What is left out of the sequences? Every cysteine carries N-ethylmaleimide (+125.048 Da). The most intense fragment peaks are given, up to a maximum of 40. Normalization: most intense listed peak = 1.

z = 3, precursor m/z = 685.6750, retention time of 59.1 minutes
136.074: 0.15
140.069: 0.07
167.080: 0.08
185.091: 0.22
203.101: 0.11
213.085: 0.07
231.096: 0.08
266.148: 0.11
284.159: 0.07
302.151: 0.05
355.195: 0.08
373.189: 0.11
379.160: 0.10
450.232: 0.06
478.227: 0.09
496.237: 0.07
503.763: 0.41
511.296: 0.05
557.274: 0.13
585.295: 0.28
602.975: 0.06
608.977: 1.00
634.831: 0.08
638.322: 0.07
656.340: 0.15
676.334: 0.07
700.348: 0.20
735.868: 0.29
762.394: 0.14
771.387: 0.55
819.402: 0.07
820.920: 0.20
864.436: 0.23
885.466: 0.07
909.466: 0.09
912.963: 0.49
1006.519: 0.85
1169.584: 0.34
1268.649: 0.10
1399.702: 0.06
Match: ETPSVAAMVYPFGGHHVQK (0.99)
Formula: C93H139N25O26S
Theoretical neutral mass: 2054.0044 Da
Precursor error: -0.6 ppm
Bonds covered: 12 of 18
Precursor neutral mass: 2054.003 Da
Order not shown by the fragments: E1-T2, G13-H15, H16-K19
Peak identities:
- imm(Y), 136.074
- internal PS-H2O, 167.080
- internal PS, 185.091
- a2, 203.101
- b2-H2O, 213.085
- b2, 231.096
- internal PSV-H2O, 266.148
- internal PSV, 284.159
- internal AMV, 302.151
- internal PSVA, 355.195
- y7-NH3++, 373.189
- b5-H2O, 496.237
- y9++, 503.763
- y4, 511.296
- internal PSVAAM, 557.274
- y17+++, 608.977
- y11++, 634.831
- y12++, 700.348
- y13++, 735.868
- y7, 762.394
- y14++, 771.387
- y15++, 820.920
- y16++, 864.436
- y8, 909.466
- y17++, 912.963
- y9, 1006.519
- y10, 1169.584
- y11, 1268.649
- y12, 1399.702

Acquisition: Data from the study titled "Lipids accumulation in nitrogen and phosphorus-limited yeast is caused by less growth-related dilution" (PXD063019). Organisms in this study: Yarrowia lipolytica and Rhodotorula toruloides. Conditions of this sample: strain: IFO0880; material: cells; method: label-free data-dependent acquisition, Orbitrap Fusion Lumos. The protease used was trypsin. Precursor fragmentation: HCD.